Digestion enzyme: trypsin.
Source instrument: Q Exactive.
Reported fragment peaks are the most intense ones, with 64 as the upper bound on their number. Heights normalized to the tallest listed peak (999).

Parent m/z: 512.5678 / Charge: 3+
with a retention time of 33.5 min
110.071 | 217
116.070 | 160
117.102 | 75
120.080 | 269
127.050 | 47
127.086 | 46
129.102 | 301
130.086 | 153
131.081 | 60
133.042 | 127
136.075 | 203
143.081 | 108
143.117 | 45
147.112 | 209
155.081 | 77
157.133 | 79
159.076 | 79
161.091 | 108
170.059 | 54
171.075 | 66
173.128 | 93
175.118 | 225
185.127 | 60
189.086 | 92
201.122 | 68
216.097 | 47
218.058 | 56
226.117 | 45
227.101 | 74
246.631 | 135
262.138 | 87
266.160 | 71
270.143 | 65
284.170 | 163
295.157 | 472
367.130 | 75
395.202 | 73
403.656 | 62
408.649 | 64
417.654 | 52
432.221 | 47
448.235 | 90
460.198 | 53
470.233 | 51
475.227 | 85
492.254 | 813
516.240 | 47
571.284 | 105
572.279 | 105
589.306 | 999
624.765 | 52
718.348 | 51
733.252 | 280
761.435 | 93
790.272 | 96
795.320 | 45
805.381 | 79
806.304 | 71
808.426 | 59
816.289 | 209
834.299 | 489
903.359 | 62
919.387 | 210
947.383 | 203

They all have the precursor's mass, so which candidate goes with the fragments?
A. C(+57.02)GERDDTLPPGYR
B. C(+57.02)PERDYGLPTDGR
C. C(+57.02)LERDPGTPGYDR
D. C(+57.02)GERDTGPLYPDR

C(+57.02)GERDDTLPPGYR, candidate A. A count of matched b and y ions gives 12 for A, 1 for B, 1 for C and 2 for D.

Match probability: 0.99
Labelled peaks:
175.118: y(1)
395.202: y(3)
492.254: y(4)
246.631: y(4) 2+
589.306: y(5)
295.157: y(5) 2+
218.058: b(2)
733.252: b(6)
367.130: b(6) 2+
834.299: b(7)
417.654: b(7) 2+
947.383: b(8)
475.227: y(4)-NH3
572.279: y(5)-NH3
816.289: b(7)-H2O
408.649: b(7)-H2O 2+
133.042: a(1)
806.304: a(7)
919.387: a(8)
127.086: internal PG-CO
155.081: internal PG
136.075: immonium Y